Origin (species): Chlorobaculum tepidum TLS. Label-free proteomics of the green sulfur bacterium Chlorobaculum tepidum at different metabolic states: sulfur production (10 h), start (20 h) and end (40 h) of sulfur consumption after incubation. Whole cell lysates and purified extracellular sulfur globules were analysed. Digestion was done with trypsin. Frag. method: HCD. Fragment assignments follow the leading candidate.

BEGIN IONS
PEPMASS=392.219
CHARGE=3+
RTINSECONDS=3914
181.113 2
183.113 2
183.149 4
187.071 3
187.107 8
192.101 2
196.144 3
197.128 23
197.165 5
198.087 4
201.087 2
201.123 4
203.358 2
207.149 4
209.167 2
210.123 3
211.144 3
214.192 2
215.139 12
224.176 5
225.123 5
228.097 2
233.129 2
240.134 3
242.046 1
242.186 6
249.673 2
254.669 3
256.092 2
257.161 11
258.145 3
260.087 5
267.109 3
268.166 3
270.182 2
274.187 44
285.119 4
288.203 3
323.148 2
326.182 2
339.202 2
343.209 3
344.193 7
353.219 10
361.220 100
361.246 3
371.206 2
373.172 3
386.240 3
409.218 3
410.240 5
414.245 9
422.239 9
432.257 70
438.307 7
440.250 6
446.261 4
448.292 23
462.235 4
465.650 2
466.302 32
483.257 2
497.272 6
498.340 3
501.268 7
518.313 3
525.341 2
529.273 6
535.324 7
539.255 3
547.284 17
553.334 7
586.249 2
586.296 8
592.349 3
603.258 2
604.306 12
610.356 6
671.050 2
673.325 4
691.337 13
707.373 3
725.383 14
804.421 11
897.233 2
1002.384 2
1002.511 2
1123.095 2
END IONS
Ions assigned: 274.187 = y2 +VR | 361.220 = y3 +S | 181.113 = y3 2+ | 432.257 = y4 +A | 547.284 = y5 +D | 604.306 = y6 +G | 691.337 = y7 +S | 804.421 = y8 +L | 257.161 = y2-NH3 | 343.209 = y3-H2O | 344.193 = y3-NH3 | 414.245 = y4-H2O | 529.273 = y5-H2O | 586.296 = y6-H2O | 673.325 = y7-H2O | 225.123 = b2-H2O | 353.219 = b3-H2O | 466.302 = b4-H2O | 553.334 = b5-H2O | 610.356 = b6-H2O | 725.383 = b7-H2O | 215.139 = a2 | 183.113 = int LS-H2O | 187.071 = int DA | 187.107 = int SV | 201.123 = int LS | 214.192 = int LK-CO | 240.134 = int LSG-H2O | 242.186 = int LK | 258.145 = int LSG | 260.087 = int SGD | 373.172 = int LSGD | 386.240 = int KLSG
Top candidate: ELKLSGDASVR (99%)
Mods: none
Cleavages seen: 7 of 10
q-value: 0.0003
Source protein: Uncharacterized protein (CT1804, Q8KBI3)
Residues: 37-47
Peptide ends: one end was not made by the enzyme